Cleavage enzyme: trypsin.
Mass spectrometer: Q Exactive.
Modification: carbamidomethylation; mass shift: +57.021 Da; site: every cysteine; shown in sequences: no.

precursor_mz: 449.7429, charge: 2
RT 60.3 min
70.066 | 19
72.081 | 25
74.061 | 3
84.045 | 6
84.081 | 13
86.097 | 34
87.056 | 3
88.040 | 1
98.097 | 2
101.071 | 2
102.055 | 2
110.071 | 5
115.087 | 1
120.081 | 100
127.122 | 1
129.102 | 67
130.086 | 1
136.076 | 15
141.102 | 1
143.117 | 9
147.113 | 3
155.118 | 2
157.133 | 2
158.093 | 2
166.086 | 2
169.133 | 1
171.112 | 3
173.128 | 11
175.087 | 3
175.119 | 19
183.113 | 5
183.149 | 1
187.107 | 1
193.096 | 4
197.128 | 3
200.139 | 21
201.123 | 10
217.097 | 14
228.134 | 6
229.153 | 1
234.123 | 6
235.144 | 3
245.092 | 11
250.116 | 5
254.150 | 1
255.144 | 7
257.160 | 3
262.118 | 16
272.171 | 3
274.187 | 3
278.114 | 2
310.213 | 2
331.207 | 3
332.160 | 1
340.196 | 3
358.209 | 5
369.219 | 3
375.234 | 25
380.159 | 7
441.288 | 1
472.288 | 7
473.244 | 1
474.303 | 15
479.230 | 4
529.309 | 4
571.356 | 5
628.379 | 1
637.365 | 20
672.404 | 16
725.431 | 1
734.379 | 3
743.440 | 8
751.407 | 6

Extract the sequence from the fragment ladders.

Precursor m/z = 449.7429, charge = 2+, neutral mass = 897.471 Da.

Here is the y series, read from the C-terminus and starting from water plus a proton (19.018):
y1 175.119: +156.101 = R
y2 274.187: +99.068 = V
y3 375.234: +101.047 = T
y4 474.303: +99.069 = V
y5 637.365: +163.062 = Y
y6 751.407: +114.042 = N
The gap from the last y ion to the whole peptide (MH+) is 147.07, which corresponds to F

Peptide matched to the spectrum: FNYVTVR, computed mass 897.471 Da.

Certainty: 99%
Interpreted peaks: 72.08 imm V | 74.06 imm T | 87.06 imm N | 120.08 imm F | 136.08 imm Y | 158.09 y1-NH3 | 173.13 internal VT-CO | 175.12 y1 | 183.11 internal VT-H2O | 201.12 internal VT | 234.12 a2 | 245.09 b2-NH3 | 250.12 internal NY-CO | 257.16 y2-NH3 | 262.12 b2 | 274.19 y2 | 278.11 internal NY | 358.21 y3-NH3 | 375.23 y3 | 474.30 y4 | 637.37 y5 | 734.38 y6-NH3 | 751.41 y6